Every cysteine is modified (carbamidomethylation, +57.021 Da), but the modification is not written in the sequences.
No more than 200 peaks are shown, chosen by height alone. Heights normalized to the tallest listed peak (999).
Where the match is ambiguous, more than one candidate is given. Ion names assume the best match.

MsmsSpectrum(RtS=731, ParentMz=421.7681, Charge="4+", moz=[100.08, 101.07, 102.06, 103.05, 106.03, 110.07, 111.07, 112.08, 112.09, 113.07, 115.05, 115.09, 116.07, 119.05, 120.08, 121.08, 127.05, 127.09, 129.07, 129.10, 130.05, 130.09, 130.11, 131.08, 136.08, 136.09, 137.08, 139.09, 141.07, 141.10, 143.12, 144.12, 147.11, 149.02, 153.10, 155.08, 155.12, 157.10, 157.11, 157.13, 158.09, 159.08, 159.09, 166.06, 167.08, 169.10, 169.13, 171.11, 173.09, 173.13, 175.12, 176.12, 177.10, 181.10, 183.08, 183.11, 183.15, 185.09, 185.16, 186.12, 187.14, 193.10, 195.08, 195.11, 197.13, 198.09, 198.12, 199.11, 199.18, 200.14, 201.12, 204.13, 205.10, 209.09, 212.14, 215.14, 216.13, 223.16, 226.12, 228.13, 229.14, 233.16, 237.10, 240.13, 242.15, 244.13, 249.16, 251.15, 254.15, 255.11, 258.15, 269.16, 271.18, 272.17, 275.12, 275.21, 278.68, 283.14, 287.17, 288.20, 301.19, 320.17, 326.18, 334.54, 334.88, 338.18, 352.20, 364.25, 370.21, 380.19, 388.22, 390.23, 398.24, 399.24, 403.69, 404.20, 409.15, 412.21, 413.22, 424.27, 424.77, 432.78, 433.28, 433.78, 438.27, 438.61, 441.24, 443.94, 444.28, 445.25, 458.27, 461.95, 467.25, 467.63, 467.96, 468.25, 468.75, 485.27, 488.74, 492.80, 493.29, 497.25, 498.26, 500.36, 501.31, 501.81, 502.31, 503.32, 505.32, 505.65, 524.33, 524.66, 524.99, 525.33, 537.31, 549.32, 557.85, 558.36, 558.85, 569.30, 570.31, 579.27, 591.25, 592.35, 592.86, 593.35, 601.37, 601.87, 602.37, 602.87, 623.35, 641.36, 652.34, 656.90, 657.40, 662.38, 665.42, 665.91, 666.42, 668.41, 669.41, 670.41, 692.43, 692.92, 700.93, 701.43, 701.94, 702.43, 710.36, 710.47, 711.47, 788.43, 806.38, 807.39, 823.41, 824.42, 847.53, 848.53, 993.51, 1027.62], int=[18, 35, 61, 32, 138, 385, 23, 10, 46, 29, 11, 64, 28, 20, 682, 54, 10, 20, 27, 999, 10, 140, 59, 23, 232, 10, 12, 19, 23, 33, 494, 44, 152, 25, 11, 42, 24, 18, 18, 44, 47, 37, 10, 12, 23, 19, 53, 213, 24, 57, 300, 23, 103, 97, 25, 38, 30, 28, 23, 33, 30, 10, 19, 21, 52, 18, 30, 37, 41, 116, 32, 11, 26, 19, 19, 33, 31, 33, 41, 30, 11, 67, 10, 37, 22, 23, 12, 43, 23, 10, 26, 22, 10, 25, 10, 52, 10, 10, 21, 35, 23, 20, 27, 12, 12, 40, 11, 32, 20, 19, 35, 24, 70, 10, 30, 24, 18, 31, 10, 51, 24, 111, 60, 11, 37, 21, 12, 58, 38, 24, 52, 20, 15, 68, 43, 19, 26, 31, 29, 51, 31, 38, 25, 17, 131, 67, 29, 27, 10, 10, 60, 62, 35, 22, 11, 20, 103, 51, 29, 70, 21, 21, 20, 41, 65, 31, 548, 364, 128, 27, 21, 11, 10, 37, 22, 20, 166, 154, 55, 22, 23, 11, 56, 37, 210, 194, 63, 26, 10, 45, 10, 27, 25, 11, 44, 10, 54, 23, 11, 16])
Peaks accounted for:
y10^2	601.37
a2	143.12
immonium H	110.07
y10^2 iso1	601.87
y1	175.12
b2	171.11
y12^2	700.93
y12^2 iso1	701.43
y11^2	665.42
y11^2 iso1	665.91
y8^2	501.31
y10^2 iso2	602.37
AK internal	200.14
y7^2	432.78
y9^2	557.85
y12^3	467.63
y8^2 iso1	501.81
b5-H2O^2	233.16
b11^2	592.86
y12^2 iso2	701.94
y14^3 iso1	524.66
y7^2 iso1	433.28
y14^3	524.33
y11^3	443.94
SI-CO internal	173.13
y12-NH3^2	692.43
y11^2 iso2	666.42
y7-NH3	847.53
y9^2 iso1	558.36
y8-NH3^2	492.80
y7-NH3^2	424.27
y1-NH3	158.09
immonium R-NH3	112.09
y6-NH3	710.47
a2 iso1	144.12
y12^3 iso1	467.96
IH internal	251.15
SIH internal	338.18
SI-H2O internal	183.11
y11^3 iso1	444.28
y12-NH3^2 iso1	692.92
y11-NH3^2	656.90
y2	288.20
y14^3 iso2	524.99
IH-CO internal	223.16
SI internal	201.12
y6^2	364.25
KS internal	216.13
b11^2 iso1	593.35
KS-H2O internal	198.12
y8^2 iso2	502.31
y9^2 iso2	558.85
y10^2 iso3	602.87
y7-NH3^2 iso1	424.77
y7-NH3 iso1	848.53
y1 iso1	176.12
immonium H iso1	111.07
AKS-H2O internal	269.16
GLA internal	242.15
y14^3 iso3	525.33
y11-NH3^2 iso1	657.40
AKS internal	287.17
SIH-H2O internal	320.17
y1-H2O	157.11
y4	500.36
y8^3 iso1	334.88
y8^3	334.54
b2-H2O	153.10
y7^2 iso2	433.78
HH internal	275.12
y13^3 iso1	505.65
y2-NH3	271.18
y6-NH3 iso1	711.47
y13^3	505.32
Ranking:
1. LGLAKSIHHARVLIR (prob. 99%)
Theoretical neutral mass: 1683.0420 Da; Matched intensity: 51%; Cleavages seen: 12 of 14; Order not fixed by the main ion series: A10-R11, V12-L13

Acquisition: The biological material was derived from Homo sapiens. Breast tumor biopsy proteomes were interpreted against reference proteome profiles of primary mammary fibroblasts (quiescent, TGFβ- or IL-1β-treated) and of a breast carcinoma cell line. This dataset holds the reference profile of untreated ZR-75-1 breast cancer cells, cytoplasmic fraction, analysed by label-free shotgun proteomics. Recorded for this sample: strain: ZR-75-1; material: cultured breast cancer cells; health: breast carcinoma cell line; method: label-free LC-MS/MS, Q Exactive. Digestion enzyme: trypsin. Fragmented by HCD.